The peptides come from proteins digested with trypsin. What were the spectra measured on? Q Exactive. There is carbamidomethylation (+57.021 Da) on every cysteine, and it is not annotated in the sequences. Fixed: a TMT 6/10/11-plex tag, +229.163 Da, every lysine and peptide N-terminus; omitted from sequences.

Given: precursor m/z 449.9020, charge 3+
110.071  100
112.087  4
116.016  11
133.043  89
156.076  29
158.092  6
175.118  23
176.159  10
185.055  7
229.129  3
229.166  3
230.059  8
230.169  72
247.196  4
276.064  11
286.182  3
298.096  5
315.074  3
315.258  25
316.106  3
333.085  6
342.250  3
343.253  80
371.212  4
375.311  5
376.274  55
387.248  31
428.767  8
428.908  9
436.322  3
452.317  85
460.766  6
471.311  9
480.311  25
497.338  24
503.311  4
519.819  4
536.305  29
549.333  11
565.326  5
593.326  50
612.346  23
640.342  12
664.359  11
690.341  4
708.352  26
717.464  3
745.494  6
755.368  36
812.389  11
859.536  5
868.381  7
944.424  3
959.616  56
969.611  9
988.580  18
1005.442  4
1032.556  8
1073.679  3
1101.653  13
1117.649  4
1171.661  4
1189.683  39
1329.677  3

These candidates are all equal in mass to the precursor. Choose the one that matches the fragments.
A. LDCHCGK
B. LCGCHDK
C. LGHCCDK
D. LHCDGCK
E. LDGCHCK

The answer is D, LHCDGCK. Count the b and y ions that match: 5 for A, 3 for B, 3 for C, 11 for D and 5 for E.

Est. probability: 0.99
Marked peaks: 110.071 -> imm(H); 133.043 -> imm(C(cam)); 230.169 -> tag ion; 276.064 -> CD internal; 298.096 -> HC internal; 315.258 -> a1; 333.085 -> CDG internal; 343.253 -> b1; 376.274 -> y1; 452.317 -> a2; 480.311 -> b2; 536.305 -> y2; 593.326 -> y3; 612.346 -> a3; 640.342 -> b3; 690.341 -> y4-H2O; 708.352 -> y4; 755.368 -> b4; 812.389 -> b5; 868.381 -> y5; 1005.442 -> y6